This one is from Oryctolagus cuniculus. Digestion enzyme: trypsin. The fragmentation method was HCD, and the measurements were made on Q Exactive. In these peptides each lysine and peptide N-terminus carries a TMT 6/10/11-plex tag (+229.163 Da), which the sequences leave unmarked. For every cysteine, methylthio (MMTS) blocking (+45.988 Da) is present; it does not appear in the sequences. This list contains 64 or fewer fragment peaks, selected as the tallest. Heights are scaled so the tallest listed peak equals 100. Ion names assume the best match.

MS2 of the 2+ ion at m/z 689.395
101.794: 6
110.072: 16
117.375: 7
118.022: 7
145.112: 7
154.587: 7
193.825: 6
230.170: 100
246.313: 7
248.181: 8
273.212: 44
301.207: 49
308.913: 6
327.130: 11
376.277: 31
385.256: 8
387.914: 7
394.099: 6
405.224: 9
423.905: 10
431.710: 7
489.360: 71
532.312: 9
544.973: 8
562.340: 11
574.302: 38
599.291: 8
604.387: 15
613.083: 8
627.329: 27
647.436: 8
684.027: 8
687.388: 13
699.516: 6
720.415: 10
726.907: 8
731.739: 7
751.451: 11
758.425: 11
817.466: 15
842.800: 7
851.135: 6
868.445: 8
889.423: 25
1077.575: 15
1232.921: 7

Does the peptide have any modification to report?
Yes, it is modified: deamidation on N6.

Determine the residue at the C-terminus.
Lysine (K).

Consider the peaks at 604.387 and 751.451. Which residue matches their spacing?
Gap of 147.064 observed, consistent with residue mass 147.068 for phenylalanine (F).

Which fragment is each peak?
y1 (376.277) | y2 (489.360) | y3 (604.387) | y4 (751.451) | y7 (1077.575) | b1 (301.207) | b4 (627.329) | b6 (889.423) | a1 (273.212) | int. PND (327.130) | cleaved tag (230.170)

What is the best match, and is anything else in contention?
APNDFN(+0.98)LK
Confidence: 0.99